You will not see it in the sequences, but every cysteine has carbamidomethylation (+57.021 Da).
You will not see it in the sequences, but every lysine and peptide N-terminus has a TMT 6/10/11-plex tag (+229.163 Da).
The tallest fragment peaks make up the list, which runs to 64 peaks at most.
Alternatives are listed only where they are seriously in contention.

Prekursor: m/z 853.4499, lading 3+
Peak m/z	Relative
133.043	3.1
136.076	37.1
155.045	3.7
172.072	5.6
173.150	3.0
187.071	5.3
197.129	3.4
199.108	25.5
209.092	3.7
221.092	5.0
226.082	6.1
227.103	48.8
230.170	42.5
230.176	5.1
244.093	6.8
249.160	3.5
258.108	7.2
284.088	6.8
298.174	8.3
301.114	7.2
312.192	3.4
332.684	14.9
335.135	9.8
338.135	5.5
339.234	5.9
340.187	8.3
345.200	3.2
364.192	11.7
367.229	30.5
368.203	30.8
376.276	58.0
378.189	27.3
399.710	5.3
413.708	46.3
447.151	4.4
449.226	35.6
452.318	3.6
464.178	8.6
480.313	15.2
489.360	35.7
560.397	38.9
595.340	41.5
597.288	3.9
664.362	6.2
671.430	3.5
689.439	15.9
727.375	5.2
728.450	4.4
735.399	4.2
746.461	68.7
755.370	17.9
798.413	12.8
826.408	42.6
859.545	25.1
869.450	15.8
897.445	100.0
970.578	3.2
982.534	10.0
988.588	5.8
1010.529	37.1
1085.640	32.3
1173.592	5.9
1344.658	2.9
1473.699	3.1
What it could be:
1) HIDCAAIYGNEPEIGEALK (99%)
PTMs: only the fixed ones
Molecular formula: C107[13C]8H182N26[15N]2O35S
Calculated monoisotopic mass: 2557.3252 Da
Precursor mass error: +1.0 ppm
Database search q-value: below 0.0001
Protein match: Aldo-keto reductase family 1 member A1 (AKR1A1, P14550)
Observed mass: 2557.328 Da
Identified fragments: 897.445 (b6), 746.461 (y5), 376.276 (y1), 227.103 (int. EP), 413.708 (b5^2), 826.408 (b5), 230.170 (whole tag), 595.340 (b3), 560.397 (y3), 136.076 (Imm-Y), 1010.529 (b7), 489.360 (y2), 449.226 (b6^2), 1085.640 (y8), 367.229 (b1), 378.189 (b4^2), 199.108 (int. EP-CO), 859.545 (y6), 755.370 (b4), 689.439 (y4), 869.450 (a6), 480.313 (b2), 798.413 (a5), 982.534 (a7), 335.135 (int. YGN), 464.178 (int. YGNE), 298.174 (b3^2), 340.187 (int. PEI), 301.114 (int. GNE), 258.108 (int. GEA), 244.093 (int. NE), 226.082 (int. NE-H2O), 339.234 (a1), 1173.592 (b8), 988.588 (y7), 172.072 (int. GN), 187.071 (int. GE), 727.375 (a4), 221.092 (int. YG), 728.450 (y5-H2O), 597.288 (int. PEIGEA), 209.092 (int. EP-H2O), 452.318 (a2), 671.430 (y4-H2O), 970.578 (y7-H2O), 1473.699 (b11), 133.043 (Imm-C(cam)), 1344.658 (b10)

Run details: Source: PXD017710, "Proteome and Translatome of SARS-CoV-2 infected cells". Derived from Homo sapiens. Recorded for this sample: run type: fraction series; material: cells; fraction: 3. Enzymatic digestion was performed using trypsin. Fragmentation was carried out by HCD, with Q Exactive HF as the instrument.